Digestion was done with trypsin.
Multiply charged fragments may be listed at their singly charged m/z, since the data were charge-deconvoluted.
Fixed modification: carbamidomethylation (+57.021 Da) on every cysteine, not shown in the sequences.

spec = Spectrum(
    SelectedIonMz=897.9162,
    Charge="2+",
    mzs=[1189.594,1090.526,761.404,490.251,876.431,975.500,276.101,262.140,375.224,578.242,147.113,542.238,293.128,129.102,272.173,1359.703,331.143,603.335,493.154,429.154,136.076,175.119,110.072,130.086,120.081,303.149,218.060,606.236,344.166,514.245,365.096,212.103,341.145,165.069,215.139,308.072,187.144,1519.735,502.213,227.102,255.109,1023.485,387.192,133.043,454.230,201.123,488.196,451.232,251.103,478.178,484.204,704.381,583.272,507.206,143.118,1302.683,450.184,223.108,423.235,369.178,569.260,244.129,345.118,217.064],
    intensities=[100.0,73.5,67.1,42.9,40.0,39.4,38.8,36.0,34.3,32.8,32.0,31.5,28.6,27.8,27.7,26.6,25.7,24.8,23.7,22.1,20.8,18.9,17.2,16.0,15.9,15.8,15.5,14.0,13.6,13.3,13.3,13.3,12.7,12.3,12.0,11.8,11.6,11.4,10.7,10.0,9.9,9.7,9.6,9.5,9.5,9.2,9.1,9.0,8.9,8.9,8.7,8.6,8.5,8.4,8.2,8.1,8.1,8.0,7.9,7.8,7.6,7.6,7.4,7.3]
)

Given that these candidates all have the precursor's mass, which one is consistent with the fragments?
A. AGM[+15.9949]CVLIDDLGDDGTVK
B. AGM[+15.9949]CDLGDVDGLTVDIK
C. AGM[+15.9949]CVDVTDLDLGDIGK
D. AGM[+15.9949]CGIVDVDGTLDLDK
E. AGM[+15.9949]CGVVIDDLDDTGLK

Chosen: D (AGM[+15.9949]CGIVDVDGTLDLDK).

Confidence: high
What each peak is:
| m/z | ion |
|---|---|
| 147.113 | y1+ |
| 262.140 | y2+ |
| 375.224 | y3+ |
| 490.251 | y4+ |
| 603.335 | y5+ |
| 704.381 | y6+ |
| 761.404 | y7+ |
| 876.431 | y8+ |
| 975.500 | y9+ |
| 1090.526 | y10+ |
| 1189.594 | y11+ |
| 1302.683 | y12+ |
| 1359.703 | y13+ |
| 1519.735 | y14+ |
| 276.101 | b3+ |
| 493.154 | b5+ |
| 606.236 | b6+ |
| 129.102 | y1-H2O+ |
| 130.086 | y1-NH3+ |
| 244.129 | y2-H2O+ |
| 212.103 | b3-CH4SO+ |
| 429.154 | b5-CH4SO+ |
| 542.238 | b6-CH4SO+ |
| 578.242 | a6+ |
| 187.144 | internal-TL-CO |
| 215.139 | internal-TL |
| 218.060 | internal-CG |
| 308.072 | internal-M[+15.9949]C |
| 331.143 | internal-CGI |
| 365.096 | internal-GM[+15.9949]C |
| 478.178 | internal-M[+15.9949]CGI |
| 133.043 | imm C(cam) |